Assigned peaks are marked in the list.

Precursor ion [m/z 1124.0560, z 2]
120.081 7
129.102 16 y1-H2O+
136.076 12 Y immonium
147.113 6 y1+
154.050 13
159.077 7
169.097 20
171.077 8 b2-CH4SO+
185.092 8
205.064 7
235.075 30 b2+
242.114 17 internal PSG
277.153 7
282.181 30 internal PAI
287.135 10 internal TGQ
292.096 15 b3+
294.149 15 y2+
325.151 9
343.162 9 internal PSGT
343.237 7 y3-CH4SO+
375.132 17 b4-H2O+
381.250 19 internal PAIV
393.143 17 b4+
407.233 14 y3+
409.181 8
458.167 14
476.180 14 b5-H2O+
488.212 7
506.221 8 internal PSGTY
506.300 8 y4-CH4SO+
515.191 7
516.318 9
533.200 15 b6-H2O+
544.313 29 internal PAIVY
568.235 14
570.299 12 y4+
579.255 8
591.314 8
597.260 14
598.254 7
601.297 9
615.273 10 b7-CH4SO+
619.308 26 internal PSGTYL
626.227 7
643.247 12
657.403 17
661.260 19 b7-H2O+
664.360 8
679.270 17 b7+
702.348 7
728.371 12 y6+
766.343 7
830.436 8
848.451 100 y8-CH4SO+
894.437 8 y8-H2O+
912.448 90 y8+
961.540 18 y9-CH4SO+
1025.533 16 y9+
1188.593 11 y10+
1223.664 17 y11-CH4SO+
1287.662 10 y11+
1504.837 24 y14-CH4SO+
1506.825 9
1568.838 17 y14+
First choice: SM[Oxidation]GTTGQPAIVYLPSGTYLM[Oxidation]K
Assignment confidence: 99%
Modified residues: oxidation on M2 and oxidation on M20; Molecular formula: C99H159N23O32S2; Intensity explained: 74%; Measured neutral mass: 2246.097 Da

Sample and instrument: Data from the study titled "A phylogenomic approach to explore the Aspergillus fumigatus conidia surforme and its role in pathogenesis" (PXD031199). Sample conditions: material: conidial surface peptides (trypsin shaving); medium: potato dextrose agar. The digestion used trypsin. Instrument = Q Exactive HF.